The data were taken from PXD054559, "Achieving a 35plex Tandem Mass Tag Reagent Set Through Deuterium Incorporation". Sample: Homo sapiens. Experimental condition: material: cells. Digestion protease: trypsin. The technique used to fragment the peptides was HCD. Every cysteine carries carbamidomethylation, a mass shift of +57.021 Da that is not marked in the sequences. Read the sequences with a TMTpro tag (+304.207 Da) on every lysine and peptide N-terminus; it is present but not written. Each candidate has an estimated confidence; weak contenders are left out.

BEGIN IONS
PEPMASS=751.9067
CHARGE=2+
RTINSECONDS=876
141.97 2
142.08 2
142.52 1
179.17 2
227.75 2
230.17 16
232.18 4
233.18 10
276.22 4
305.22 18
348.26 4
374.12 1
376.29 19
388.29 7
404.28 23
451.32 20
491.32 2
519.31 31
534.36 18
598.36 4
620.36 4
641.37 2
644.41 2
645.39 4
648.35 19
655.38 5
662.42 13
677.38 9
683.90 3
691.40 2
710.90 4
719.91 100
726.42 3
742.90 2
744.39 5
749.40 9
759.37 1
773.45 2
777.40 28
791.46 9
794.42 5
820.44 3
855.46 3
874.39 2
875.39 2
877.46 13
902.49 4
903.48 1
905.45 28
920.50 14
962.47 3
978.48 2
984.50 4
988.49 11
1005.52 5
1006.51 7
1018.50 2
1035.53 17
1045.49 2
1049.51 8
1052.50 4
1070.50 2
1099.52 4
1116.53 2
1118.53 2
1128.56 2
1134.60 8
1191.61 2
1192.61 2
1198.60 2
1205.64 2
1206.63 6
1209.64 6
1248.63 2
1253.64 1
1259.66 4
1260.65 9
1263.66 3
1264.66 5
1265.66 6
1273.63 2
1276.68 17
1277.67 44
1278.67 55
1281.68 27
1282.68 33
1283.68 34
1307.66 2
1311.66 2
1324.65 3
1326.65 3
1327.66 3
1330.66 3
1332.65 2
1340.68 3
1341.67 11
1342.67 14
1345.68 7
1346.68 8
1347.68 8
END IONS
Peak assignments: y1+ +K 451.32, y2+ +M[+15.9949] 598.36, y3+ +Q 726.42, y4+ +E 855.46, y5+ +E 984.50, y6+ +D 1099.52, b1+ +V 404.28, b2+ +D 519.31, b3+ +E 648.35, b4+ +E 777.40, b5+ +Q 905.45, b6+ +M[+15.9949] 1052.50, y2-CH4SO+ 534.36, y3-CH4SO+ 662.42, y4-CH4SO+ 791.46, y5-CH4SO+ 920.50, y6-CH4SO+ 1035.53, b6-CH4SO+ 988.49, a1+ 376.29, a2+ 491.32, a3+ 620.36, a4+ 749.40, a5+ 877.46, prec-CH4SO++ 719.91, prec-H2O++ 742.90, int DEE 374.12, whole tag 305.22
Peptide matches:
1) VDEEQM[+15.9949]K, high
Modifications: oxidation on M6 | Cleavages seen: 6 of 6 | From protein: X-ray repair cross-complementing protein 5 (XRCC5, P13010)